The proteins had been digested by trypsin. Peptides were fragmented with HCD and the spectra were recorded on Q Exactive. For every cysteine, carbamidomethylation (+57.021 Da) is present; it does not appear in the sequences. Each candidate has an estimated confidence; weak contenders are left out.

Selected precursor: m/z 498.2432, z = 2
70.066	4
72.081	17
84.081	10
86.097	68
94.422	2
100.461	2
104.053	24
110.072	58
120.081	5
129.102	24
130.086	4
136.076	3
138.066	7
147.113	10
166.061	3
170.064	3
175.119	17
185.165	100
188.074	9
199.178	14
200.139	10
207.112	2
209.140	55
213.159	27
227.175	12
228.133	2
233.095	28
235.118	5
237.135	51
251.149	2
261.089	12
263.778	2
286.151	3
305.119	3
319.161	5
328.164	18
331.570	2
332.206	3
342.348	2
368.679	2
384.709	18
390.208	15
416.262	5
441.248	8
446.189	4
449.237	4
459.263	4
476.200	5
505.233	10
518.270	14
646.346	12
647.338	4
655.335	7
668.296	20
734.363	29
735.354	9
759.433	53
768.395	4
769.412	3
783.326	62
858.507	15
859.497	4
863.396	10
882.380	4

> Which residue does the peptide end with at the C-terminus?
Arginine, written R.

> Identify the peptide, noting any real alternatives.
LVDYDSQR (0.99)

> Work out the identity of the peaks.
175.119 (y1), 390.208 (y3), 505.233 (y4), 668.296 (y5), 783.326 (y6), 882.380 (y7), 213.159 (b2), 286.151 (y2-NH3), 185.165 (a2), 72.081 (Imm-V), 86.097 (Imm-L/I), 136.076 (Imm-Y)

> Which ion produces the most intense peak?
The identity of the m/z 185.165 peak is a2: the first 2 residues (LV), charge 1+, minus CO.

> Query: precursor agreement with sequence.
Expected m/z 498.2433; deviation -0.1 ppm.

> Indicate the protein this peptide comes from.
Endophilin-A (PSYICH_LOCUS9731, A0A9P0GBG8), residues 142 to 149.

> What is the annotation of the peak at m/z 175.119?
The peak at m/z 175.119 is the ion y1, which here means the last residue (R), charge 1+.